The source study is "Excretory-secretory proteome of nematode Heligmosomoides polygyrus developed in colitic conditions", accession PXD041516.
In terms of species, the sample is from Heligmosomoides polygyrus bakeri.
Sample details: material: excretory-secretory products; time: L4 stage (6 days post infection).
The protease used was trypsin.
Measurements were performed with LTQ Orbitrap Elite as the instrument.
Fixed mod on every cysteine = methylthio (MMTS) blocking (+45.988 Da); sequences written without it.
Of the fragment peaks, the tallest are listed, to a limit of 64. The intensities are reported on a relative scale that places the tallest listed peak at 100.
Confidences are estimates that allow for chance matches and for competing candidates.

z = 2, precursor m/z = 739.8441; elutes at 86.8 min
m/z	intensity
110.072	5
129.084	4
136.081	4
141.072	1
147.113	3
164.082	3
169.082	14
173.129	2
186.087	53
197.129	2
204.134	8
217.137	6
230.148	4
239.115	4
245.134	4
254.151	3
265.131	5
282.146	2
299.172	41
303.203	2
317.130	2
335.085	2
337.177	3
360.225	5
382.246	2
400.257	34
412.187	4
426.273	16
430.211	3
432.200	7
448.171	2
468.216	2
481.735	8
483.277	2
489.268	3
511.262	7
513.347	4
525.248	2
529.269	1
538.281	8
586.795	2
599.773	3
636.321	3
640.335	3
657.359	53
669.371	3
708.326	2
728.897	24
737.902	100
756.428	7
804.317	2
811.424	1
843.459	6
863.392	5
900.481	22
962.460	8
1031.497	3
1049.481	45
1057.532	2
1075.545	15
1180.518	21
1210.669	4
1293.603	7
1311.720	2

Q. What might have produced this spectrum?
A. GQLMCGSVPAENVK, probability 99%

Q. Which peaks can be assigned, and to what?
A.
147.113 → y1
186.087 → b2
197.129 → internal VP
217.137 → internal LM-CO
245.134 → internal LM
282.146 → b3-NH3
299.172 → b3
360.225 → y3
412.187 → internal PAEN
430.211 → b4
489.268 → y4
525.248 → y10^2
640.335 → y6-NH3
657.359 → y6
756.428 → y7
804.317 → b8-H2O
843.459 → y8
900.481 → y9
1049.481 → y10
1180.518 → y11
1293.603 → y12

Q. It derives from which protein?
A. Transthyretin-like family protein (HPBE_LOCUS4537, A0A183FDZ7), residues 32 to 45.